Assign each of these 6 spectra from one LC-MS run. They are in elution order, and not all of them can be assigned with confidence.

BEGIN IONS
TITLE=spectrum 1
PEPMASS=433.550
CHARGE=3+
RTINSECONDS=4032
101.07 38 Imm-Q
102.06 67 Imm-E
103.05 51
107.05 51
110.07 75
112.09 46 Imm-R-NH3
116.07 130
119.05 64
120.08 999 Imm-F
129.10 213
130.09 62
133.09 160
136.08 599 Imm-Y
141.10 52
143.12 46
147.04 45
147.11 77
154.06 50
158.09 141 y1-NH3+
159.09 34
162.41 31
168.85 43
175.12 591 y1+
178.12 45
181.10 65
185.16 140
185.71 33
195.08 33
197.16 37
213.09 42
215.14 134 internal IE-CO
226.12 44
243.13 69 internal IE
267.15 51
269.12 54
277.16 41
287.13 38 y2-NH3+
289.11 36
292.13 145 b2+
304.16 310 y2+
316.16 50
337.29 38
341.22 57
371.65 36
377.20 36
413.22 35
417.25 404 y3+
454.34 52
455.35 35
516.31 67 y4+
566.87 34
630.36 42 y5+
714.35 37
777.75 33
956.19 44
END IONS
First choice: YQETFNVIER 0.99

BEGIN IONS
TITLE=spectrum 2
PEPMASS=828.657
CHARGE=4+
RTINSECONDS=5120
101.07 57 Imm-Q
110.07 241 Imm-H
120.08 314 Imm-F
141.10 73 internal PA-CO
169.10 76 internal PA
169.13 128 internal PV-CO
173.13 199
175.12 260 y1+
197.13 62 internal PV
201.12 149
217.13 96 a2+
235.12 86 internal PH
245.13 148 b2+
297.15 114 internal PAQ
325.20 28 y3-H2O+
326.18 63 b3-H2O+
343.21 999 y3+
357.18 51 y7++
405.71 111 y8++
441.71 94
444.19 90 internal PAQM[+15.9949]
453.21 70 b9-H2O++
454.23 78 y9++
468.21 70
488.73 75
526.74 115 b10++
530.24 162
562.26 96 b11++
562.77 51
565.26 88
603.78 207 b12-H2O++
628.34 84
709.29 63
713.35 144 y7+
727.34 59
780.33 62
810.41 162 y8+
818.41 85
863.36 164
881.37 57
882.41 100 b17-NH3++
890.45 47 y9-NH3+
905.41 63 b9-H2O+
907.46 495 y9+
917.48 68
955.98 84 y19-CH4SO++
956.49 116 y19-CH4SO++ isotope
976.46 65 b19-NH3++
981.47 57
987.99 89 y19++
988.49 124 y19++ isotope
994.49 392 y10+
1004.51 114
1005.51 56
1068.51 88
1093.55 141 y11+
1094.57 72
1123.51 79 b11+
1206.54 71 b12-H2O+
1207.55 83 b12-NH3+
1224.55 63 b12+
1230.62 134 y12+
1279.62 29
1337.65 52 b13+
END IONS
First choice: FPVPHNGSSEATLPAQM[+15.9949]STLHVSPPPSADPAR 0.90

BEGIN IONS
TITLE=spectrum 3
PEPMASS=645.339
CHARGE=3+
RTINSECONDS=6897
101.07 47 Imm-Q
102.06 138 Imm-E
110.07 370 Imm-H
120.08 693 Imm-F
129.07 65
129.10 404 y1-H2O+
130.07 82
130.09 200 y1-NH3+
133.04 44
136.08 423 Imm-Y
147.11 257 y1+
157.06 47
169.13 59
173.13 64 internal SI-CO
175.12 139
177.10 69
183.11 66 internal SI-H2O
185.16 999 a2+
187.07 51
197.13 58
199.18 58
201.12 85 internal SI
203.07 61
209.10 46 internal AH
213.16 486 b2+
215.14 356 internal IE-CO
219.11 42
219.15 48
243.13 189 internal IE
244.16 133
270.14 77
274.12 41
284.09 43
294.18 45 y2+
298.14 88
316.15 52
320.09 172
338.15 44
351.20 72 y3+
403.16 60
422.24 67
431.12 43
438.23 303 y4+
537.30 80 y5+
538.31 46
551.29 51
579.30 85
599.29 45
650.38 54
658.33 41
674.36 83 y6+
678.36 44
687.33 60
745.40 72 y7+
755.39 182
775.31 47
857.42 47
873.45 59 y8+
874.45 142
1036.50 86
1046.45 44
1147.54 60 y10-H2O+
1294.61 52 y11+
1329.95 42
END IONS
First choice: IVLNSIEQ[+0.9840]YQAHVSGFK 0.45 or IVLNSIEQYQ[+0.9840]AHVSGFK 0.35 or IVLN[+0.9840]SIEQYQAHVSGFK 0.15
These differ only in where the modification sits.

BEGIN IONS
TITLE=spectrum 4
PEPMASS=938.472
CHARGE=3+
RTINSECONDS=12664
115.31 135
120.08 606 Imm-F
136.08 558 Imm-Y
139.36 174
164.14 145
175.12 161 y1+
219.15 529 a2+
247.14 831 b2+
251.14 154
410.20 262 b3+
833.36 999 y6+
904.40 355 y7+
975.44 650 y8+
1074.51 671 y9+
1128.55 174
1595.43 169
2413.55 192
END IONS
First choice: VFYAPVPTVTAYSETIVAAPNC[+57.0215]TWR 0.90

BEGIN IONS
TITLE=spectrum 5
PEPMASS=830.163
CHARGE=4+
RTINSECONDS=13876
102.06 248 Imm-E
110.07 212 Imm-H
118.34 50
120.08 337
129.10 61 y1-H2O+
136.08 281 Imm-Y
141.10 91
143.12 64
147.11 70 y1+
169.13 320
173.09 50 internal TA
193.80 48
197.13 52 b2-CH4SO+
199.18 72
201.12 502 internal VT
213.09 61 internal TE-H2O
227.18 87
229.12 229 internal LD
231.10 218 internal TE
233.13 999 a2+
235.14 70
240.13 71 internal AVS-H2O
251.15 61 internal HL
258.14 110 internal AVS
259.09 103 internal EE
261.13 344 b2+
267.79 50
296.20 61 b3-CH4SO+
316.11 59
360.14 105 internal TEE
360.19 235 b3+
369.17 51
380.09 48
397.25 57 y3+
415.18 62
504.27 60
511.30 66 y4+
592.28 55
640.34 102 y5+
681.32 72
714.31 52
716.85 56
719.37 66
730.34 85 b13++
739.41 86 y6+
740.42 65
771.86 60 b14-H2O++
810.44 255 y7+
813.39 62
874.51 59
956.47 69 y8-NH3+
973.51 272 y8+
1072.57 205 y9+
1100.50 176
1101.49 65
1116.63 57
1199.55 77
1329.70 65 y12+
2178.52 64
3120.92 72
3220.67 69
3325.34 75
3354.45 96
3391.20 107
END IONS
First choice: M[+15.9949]IVTAYEHGLDNVTEEAVSAVVYAVENHLK 0.90

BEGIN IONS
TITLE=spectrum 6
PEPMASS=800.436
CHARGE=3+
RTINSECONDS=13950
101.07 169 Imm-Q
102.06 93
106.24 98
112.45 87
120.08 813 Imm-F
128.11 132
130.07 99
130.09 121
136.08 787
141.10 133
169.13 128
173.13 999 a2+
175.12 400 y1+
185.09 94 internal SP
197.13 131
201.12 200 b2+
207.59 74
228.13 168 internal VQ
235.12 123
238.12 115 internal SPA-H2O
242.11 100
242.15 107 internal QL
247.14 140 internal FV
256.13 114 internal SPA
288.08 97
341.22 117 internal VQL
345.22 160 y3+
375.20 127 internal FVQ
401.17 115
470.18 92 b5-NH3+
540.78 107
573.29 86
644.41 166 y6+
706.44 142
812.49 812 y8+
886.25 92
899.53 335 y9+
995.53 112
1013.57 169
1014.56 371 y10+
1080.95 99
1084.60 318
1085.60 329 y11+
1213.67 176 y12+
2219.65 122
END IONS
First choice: SIDNGIFVQLVQAN[+0.9840]SPASLVGLR 0.45 or SIDNGIFVQLVQ[+0.9840]ANSPASLVGLR 0.20 or SIDN[+0.9840]GIFVQLVQANSPASLVGLR 0.20 or something else 0.15
These differ only in where the modification sits.

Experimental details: Sample source (organism): Homo sapiens. Cells stimulated with IL-1beta, fractionated into secreted, cytoplasmic and nuclear fractions; tryptic digests analysed by data-dependent bottom-up LC-MS/MS on a Q Exactive Orbitrap, label-free quantification with MaxQuant. Sample conditions: strain: HUVEC (primary human umbilical vein endothelial cells); material: endothelial cells; treatment: interleukin 1-beta; extract: nuclear protein fraction; method: label-free DDA, Q Exactive. The protease used was trypsin. Tandem mass spectra were obtained by HCD.